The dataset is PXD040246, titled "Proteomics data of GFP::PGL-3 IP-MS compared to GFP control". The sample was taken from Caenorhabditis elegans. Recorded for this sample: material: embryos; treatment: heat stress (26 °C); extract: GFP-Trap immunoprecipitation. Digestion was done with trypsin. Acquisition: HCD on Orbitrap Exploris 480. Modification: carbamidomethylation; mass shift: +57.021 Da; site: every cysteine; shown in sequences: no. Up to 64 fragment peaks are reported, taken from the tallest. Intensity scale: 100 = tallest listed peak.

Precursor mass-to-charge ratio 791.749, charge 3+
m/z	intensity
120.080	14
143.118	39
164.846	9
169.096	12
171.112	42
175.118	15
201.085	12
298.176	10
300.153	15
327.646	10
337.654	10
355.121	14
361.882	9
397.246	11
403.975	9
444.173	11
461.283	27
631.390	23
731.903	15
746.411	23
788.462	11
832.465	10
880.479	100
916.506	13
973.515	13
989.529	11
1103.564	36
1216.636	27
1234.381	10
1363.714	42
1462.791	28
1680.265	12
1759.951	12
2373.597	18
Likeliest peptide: VAEENAPSIVFIDEIDAVGTKR, secure
Calculated mass: 2372.2224 Da
Explained intensity: 75%
Bonds covered: 11 of 21
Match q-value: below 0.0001
Protein: Probable 26S proteasome regulatory subunit 4 (rpt-2, O16368)
Location: 276-297
Organism: Caenorhabditis elegans
Neutral mass: 2372.225 Da
Residues whose order the peaks leave open: V1-A2, E4-A6, P7-I9, D13-I15, A17-V18, G19-K21
What each peak is:
120.080	14	immonium F
143.118	39	a2
164.846	9	none
169.096	12	internal-AP
171.112	42	b2
175.118	15	y1
201.085	12	internal-AE
298.176	10	internal-PSI
300.153	15	b3
327.646	10	none
337.654	10	none
355.121	14	none
361.882	9	none
397.246	11	none
403.975	9	none
444.173	11	internal-AEEN
461.283	27	y4
631.390	23	y6
731.903	15	y13 2+
746.411	23	y7
788.462	11	none
832.465	10	none
880.479	100	y16 2+
916.506	13	none
973.515	13	none
989.529	11	none
1103.564	36	y10
1216.636	27	y11
1234.381	10	none
1363.714	42	y12
1462.791	28	y13
1680.265	12	none
1759.951	12	y16
2373.597	18	none